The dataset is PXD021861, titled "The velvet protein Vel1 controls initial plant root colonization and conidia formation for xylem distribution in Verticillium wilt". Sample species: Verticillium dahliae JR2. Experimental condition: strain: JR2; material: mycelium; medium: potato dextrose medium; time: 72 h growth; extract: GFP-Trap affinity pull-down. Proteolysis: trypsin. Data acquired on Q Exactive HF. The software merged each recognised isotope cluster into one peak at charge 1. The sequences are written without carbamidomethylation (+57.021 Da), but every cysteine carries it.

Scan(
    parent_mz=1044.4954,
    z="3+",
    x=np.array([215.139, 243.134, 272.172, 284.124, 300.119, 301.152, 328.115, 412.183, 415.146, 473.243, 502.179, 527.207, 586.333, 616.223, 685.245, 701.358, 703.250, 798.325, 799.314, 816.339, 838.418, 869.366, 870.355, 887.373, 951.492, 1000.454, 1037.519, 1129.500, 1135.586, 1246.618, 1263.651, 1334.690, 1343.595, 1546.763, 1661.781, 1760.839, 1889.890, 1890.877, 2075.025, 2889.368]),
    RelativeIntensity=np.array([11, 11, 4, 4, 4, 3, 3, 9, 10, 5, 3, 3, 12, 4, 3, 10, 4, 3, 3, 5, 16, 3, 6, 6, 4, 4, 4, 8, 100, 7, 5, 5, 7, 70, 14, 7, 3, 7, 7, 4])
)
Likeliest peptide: IEPDSDSNSLALEVDPDAQPSLHDLNSPR (confident)
Error: -1.5 ppm
Intensity explained: 84%
Cleavages seen: 16 of 28
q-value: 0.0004
Organism: Verticillium dahliae
Residues the ladder does not order: I1-E2, P3-L10, P16-D17, P20-S21, N26-S27, P28-R29
Marked peaks:
m/z 215.14: a2
m/z 243.13: b2
m/z 272.17: y2
m/z 284.12: PDA internal
m/z 300.12: PDS internal
m/z 328.12: DPD internal
m/z 412.18: PDAQ internal
m/z 415.15: PDSD internal
m/z 473.24: y4
m/z 502.18: PDSDS internal
m/z 586.33: y5
m/z 616.22: PDSDSN internal
m/z 701.36: y6
m/z 838.42: y7
m/z 951.49: y8
m/z 1037.52: y19(2+)
m/z 1129.50: b11
m/z 1135.59: y10
m/z 1246.62: y11-NH3
m/z 1263.65: y11
m/z 1334.69: y12
m/z 1546.76: y14
m/z 1661.78: y15
m/z 1760.84: y16
m/z 1889.89: y17
m/z 2889.37: y27